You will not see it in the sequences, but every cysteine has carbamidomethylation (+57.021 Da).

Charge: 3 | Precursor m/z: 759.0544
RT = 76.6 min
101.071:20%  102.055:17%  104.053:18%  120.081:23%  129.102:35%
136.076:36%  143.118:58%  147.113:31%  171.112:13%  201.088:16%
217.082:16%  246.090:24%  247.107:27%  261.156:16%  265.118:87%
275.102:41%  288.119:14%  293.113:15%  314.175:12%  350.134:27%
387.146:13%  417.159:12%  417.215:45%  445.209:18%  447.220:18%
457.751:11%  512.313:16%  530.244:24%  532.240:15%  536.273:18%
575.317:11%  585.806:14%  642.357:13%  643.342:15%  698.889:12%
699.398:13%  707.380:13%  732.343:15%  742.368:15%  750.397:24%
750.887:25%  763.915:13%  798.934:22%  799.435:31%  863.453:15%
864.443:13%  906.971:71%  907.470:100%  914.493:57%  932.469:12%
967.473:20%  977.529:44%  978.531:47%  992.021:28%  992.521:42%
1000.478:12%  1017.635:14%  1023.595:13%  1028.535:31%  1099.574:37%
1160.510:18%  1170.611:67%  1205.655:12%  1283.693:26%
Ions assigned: 102.055 a1; 129.102 y1-H2O; 136.076 Y immonium; 143.118 int. GI-CO; 147.113 y1; 171.112 int. GI; 201.088 int. EA; 217.082 int. SE; 261.156 y2; 265.118 a2; 275.102 b2-H2O; 288.119 int. SEA; 293.113 b2; 350.134 b3; 417.159 int. SEAE; 445.209 b4-H2O; 447.220 y4; 457.751 y8++; 532.240 b5-H2O; 575.317 y5; 585.806 y11++; 642.357 y12++; 698.889 y13++; 798.934 y15++; 799.435 y7-H2O; 863.453 y16++; 906.971 y17++; 907.470 y17++ M+1; 914.493 y8; 992.021 y19++; 992.521 y19++ M+1; 1028.535 y9; 1099.574 y10; 1170.611 y11; 1283.693 y12
Sequence: EYGISEAELIAANPELKGENK
ID confidence: 99%
Other possibilities: n/a
Formula: C99H159N25O36 | Calculated mass: 2274.1380 Da | Precursor mass error: +1.5 ppm | Share of listed intensity explained: 65% | Stretches of unproven order: E1-Y2, A7-E8, P14-L16, G18-E19

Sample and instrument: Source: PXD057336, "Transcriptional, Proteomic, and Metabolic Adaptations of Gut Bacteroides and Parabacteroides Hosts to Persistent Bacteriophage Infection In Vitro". Proteolysis: trypsin. The measurements used Orbitrap Exploris 480 as the mass spectrometer and HCD for fragmentation.